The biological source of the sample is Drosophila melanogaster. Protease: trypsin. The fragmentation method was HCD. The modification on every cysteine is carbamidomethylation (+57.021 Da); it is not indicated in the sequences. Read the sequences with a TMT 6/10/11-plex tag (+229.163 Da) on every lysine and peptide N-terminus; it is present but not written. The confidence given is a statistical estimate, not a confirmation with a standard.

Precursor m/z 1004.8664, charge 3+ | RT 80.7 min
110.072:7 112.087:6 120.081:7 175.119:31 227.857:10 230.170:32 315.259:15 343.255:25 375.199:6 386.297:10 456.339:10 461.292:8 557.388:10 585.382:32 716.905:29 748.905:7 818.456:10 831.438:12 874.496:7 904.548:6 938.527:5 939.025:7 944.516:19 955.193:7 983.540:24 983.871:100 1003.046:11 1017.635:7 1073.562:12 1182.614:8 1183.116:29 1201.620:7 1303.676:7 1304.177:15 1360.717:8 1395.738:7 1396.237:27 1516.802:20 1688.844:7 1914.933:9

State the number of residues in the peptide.
24 residues in total.

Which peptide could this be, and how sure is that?
* ILEPM[Oxidation]RLPEGDTTLQEISQQLAER: confident

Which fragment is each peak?
imm(R-NH3): 112.087
y1: 175.119
whole tag: 230.170
a1: 315.259
b1: 343.255
y3: 375.199
b2: 456.339
a3: 557.388
b3: 585.382
b11++: 748.905
y7: 831.438
y8: 944.516
parent-CH4SO+++: 983.540
y9: 1073.562
y10: 1201.620
y13: 1516.802
y15: 1688.844
y17: 1914.933